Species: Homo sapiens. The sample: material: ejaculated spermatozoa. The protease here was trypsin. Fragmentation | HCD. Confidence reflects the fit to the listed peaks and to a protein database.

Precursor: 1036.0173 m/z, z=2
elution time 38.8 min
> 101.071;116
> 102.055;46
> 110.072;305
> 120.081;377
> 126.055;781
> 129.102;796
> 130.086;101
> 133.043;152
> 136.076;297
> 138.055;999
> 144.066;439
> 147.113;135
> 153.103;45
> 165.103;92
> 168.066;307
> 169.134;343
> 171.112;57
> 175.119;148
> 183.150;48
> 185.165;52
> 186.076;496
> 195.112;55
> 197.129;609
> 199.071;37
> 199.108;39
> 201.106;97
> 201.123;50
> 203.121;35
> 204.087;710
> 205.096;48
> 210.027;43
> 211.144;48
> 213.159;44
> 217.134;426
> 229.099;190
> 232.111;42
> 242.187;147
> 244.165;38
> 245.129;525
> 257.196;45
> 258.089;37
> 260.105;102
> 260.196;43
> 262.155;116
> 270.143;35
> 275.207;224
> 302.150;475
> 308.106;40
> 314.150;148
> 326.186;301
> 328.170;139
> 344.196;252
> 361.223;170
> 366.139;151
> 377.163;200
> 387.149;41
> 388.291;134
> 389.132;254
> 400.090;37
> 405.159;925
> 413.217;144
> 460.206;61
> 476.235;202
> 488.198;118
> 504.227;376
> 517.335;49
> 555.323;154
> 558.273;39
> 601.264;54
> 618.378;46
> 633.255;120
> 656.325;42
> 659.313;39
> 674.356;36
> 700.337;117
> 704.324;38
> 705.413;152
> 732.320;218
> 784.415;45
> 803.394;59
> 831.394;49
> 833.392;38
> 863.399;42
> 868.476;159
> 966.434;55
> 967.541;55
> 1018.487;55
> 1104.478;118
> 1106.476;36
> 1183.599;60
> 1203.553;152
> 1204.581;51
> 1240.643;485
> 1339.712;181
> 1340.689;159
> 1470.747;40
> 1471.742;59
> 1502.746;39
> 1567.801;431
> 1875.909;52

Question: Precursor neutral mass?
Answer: 2070.020 Da, which is the difference m/z − 1.00728 multiplied by 2.

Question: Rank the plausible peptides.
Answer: {"VPFC[+57.0215]PMVGSEVYSTEIKK": 0.99}

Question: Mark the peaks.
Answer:
102.055	immonium E
120.081	immonium F
129.102	y1-H2O
130.086	y1-NH3
133.043	immonium C(cam)
136.076	immonium Y
147.113	y1
169.134	a2
197.129	b2
257.196	y2-H2O
275.207	y2
326.186	b3-H2O
328.170	internal PMV
344.196	b3
388.291	y3
389.132	internal C[+57.0215]PM
405.159	internal PFC[+57.0215]
476.235	a4
488.198	internal C[+57.0215]PMV
504.227	b4
517.335	y4
601.264	internal PMVGSE
618.378	y5
633.255	internal PFC[+57.0215]PM
704.324	a6
705.413	y6
732.320	b6
803.394	a7
831.394	b7
868.476	y7
967.541	y8
1104.478	b10
1203.553	b11
1240.643	y11
1339.712	y12
1470.747	y13
1471.742	y13 13C
1567.801	y14

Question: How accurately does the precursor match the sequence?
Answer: theoretical_mz=1036.0156; error=+1.7 ppm.

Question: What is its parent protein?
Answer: RuvB-like 1 (RUVBL1, Q9Y265), residues 91 to 108.